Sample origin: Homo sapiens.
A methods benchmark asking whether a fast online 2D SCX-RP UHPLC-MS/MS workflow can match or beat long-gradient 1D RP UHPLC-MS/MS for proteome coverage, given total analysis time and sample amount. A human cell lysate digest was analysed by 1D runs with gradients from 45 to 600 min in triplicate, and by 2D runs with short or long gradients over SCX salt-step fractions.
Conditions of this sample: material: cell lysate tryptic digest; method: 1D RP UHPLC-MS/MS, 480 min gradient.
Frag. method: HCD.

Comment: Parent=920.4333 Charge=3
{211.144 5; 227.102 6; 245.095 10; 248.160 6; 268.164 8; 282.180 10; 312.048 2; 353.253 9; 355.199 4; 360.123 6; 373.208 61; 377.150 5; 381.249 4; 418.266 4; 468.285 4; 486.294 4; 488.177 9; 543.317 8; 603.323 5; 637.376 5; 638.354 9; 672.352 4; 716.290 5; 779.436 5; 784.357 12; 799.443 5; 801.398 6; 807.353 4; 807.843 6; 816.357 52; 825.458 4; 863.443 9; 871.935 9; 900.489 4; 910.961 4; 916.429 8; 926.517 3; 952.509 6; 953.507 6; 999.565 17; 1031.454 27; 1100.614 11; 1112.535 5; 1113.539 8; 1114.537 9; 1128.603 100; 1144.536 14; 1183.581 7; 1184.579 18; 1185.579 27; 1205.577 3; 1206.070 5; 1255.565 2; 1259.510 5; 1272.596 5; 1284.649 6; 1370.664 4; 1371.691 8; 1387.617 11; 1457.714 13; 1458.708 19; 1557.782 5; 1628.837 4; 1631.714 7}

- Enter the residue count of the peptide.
  The peptide has 24 residues.

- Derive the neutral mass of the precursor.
  M = (m/z − 1.00728) × 3 = 2758.278 Da.

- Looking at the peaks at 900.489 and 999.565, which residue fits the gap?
  The residue matching the gap of 99.076 is valine (V), residue mass 99.068.

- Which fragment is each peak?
  - 373.21: y3 +PEK
- 486.29: y4 +L
- 543.32: y5 +G
- 672.35: y6 +E
- 801.40: y7 +E
- 916.43: y8 +D
- 1031.45: y9 +D
- 1144.54: y10 +L
- 1272.60: y11 +Q
- 1387.62: y12 +D
- 1631.71: y14 +PM(ox)
- 816.36: y14++
- 1205.58: y21++
- 603.32: b5
- 799.44: b7 +PV
- 900.49: b8 +T
- 999.57: b9 +V
- 1128.60: b10 +E
- 355.20: y3-H2O
- 468.29: y4-H2O
- 1255.57: y11-NH3
- 784.36: y14-CH4SO++
- 807.35: y14-H2O++
- 807.84: y14-NH3++
- 1100.61: a10
- 211.14: internal-LP
- 227.10: internal-EP
- 245.10: internal-PM(ox)
- 268.16: internal-GLP
- 360.12: internal-PM(ox)D
- 488.18: internal-PM(ox)DQ
- 716.29: internal-PM(ox)DQLD
- 1206.07: y21++ M+1

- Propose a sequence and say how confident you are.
  TTFPRPVTVEPM(ox)DQLDDEEGLPEK (prob. 90%)

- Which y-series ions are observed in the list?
  y3, y4, y5, y6, y7, y8, y9, y10, y11, y12, y14 and y21.

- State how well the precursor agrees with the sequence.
  m/z (calc) = 920.4409; error = -8.2 ppm.

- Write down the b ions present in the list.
  b5, b7, b8, b9 and b10.